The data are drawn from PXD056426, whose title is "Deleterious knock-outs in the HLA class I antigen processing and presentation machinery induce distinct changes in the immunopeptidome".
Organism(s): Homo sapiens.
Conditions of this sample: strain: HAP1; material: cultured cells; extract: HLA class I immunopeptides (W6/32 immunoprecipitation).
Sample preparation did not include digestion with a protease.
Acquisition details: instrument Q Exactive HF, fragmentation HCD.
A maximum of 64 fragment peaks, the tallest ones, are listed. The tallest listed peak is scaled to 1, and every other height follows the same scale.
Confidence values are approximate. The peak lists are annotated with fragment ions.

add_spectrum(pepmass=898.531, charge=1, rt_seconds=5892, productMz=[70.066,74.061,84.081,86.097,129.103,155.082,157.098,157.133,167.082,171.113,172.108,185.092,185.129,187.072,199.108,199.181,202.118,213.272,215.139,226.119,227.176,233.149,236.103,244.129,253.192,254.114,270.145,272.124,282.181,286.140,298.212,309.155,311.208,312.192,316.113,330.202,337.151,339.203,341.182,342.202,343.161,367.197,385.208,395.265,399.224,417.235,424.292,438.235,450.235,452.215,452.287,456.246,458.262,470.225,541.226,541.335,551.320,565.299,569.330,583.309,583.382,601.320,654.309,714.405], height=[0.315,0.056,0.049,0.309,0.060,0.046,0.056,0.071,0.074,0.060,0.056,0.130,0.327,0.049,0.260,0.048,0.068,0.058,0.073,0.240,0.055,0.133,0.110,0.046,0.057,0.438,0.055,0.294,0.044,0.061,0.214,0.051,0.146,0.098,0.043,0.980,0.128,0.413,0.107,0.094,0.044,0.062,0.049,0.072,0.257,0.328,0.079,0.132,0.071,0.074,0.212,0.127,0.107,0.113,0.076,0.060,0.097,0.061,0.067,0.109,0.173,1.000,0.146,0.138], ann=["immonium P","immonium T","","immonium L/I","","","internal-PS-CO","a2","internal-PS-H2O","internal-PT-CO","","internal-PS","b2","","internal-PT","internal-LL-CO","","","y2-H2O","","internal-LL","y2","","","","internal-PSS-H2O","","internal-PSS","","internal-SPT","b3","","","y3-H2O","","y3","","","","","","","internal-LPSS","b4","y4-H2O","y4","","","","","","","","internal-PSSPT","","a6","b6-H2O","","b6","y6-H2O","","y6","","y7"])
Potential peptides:
#1 ALLPSSPTL	99%
Formula: C41H71N9O13 | Calculated monoisotopic mass: 897.5171 Da | Bond coverage: 6 of 8 | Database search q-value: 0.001 | Measured neutral mass: 897.524 Da | Order taken from the database: A1-L2, T8-L9